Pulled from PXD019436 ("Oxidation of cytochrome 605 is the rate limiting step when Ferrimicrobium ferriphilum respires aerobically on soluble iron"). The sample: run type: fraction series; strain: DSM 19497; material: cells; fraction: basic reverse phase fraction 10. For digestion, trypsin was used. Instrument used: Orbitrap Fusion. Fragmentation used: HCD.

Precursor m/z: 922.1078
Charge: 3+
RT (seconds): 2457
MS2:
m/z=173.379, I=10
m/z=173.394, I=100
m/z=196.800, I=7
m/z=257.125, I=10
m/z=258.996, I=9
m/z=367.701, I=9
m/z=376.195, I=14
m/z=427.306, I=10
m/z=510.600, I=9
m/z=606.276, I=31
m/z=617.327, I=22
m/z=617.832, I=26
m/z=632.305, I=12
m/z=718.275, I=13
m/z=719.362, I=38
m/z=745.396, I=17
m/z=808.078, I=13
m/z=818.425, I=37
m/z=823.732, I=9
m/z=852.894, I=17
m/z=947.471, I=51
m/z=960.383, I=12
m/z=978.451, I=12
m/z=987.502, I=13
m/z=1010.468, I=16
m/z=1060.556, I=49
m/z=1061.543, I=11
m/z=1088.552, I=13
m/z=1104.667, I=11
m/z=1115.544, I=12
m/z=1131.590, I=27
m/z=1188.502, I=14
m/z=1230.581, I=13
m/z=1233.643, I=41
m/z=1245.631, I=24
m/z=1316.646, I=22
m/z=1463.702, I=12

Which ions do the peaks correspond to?
606.276 (y5); 719.362 (y6); 818.425 (y7); 947.471 (y8); 1060.556 (y9); 1131.590 (y10); 1245.631 (y11); 1463.702 (y13); 1010.468 (y21++); 257.125 (b3); 632.305 (b6); 745.396 (b7); 987.502 (b11); 1115.544 (b13); 1230.581 (b14)

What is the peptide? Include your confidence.
AANFLDLGGGAGADAM(+15.99)ANALEVINTDEK
Posterior probability: 0.99

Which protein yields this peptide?
Succinate--CoA ligase [ADP-forming] subunit beta (sucC, A0A0D8FTE7), residues 275 to 302.

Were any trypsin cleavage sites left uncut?
Zero missed sites.

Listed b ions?
b3, b6, b7, b11, b13 and b14.